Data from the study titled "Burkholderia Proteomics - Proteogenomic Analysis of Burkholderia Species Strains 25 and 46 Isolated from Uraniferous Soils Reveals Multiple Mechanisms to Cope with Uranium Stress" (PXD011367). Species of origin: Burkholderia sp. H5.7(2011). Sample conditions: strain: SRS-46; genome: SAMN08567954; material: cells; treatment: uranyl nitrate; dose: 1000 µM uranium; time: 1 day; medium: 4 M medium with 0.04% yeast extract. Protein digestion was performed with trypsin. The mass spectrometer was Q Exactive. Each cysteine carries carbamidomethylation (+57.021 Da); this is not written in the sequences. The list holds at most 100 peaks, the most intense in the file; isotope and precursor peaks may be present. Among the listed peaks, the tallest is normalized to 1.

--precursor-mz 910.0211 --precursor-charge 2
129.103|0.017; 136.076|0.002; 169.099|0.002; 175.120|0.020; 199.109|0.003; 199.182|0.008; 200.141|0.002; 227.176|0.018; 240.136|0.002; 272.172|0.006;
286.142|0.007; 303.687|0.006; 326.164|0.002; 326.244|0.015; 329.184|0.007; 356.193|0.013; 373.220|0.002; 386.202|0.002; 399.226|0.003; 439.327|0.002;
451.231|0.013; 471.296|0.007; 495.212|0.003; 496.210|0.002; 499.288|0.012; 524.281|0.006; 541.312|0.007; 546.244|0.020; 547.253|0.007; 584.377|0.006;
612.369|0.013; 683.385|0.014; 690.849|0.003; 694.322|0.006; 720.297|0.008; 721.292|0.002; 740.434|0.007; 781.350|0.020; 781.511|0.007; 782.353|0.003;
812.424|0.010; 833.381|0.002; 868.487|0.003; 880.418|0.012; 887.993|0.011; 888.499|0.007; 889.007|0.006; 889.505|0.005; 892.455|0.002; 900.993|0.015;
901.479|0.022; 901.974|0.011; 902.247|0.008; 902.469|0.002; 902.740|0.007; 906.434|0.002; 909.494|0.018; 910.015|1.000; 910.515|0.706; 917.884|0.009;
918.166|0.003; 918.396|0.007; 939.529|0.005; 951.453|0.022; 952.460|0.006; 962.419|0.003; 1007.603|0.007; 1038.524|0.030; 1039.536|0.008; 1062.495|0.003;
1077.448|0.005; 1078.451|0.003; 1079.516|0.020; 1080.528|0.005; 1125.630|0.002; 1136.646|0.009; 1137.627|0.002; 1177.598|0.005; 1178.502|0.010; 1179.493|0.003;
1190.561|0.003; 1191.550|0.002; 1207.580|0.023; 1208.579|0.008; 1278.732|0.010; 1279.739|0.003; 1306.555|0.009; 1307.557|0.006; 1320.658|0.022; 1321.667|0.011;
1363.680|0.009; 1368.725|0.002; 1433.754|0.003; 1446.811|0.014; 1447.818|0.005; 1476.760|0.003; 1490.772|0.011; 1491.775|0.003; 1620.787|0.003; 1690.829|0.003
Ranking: {"LLVIWRPEETAPAPAR": "90%"}
Modifications: none
Formula: C84H135N23O22
Theoretical neutral mass: 1818.0152 Da
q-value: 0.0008
Protein: RNA-binding protein (WK67_09715, A0AAU8UFM3)
Position in protein: 84-99
Neutral mass: 1818.028 Da
Peaks accounted for:
| m/z | ion |
|---|---|
| 175.120 | y_1 |
| 683.385 | y_7 |
| 812.424 | y_8 |
| 1038.524 | y_10 |
| 690.849 | y_12++ |
| 227.176 | b_2 |
| 326.244 | b_3 |
| 439.327 | b_4 |
| 781.511 | b_6 |
| 1007.603 | b_8 |
| 1136.646 | b_9 |
| 1177.598 | y_11-NH3 |
| 1363.680 | y_12-NH3 |
| 1476.760 | y_13-NH3 |
| 199.182 | a_2 |
| 910.015 | precursor++ |
| 240.136 | internal APA |
| 910.515 | precursor++ isotope |
| 1039.536 | y_10 isotope |